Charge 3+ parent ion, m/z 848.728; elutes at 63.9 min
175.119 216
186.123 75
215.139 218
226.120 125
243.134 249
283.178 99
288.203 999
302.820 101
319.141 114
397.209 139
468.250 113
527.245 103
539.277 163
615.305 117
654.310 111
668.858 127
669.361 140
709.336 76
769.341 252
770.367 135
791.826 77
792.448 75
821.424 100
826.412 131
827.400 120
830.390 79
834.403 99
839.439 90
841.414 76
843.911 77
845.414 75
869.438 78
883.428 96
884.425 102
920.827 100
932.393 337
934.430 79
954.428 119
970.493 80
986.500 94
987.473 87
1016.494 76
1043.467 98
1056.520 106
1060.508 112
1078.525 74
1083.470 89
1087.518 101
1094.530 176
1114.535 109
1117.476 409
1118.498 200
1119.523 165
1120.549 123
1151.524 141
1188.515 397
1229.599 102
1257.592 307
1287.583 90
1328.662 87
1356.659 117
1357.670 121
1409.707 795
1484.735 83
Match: LEEFFARNSYVAGQYDDAASYK, very high
Chemical formula: C115H162N28O38 | Matched intensity: 46% | Bond coverage: 12 of 21 | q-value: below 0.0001 | Organism: Mus musculus | Order not fixed by the main ion series: L1-E2, E3-S9, S20-K22
Fragment assignments:
- a2, 215.139
- b2, 243.134
- y6-17^2, 319.141
- y3, 397.209
- y4, 468.250
- y5, 539.277
- y6, 654.310
- y7, 769.341
- y8, 932.393
- b9, 1094.530
- y10, 1117.476
- y20^2, 1151.524
- y11, 1188.515
- a10, 1229.599
- b10, 1257.592
- y12, 1287.583
- a11, 1328.662
- b11, 1356.659
- b11+i, 1357.670
- b12-18, 1409.707
- b13, 1484.735

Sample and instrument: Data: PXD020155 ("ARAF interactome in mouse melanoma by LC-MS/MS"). Species sampled: Mus musculus. Conditions of this sample: strain: NRAS-mutated mouse melanoma cells; material: cultured melanoma cells; medium: HAM F-12 with 10% fetal bovine serum; extract: anti-ARAF immunoprecipitation, on-bead tryptic digest. The digesting enzyme was trypsin. Note that the data were acquired on Q Exactive HF-X with HCD fragmentation.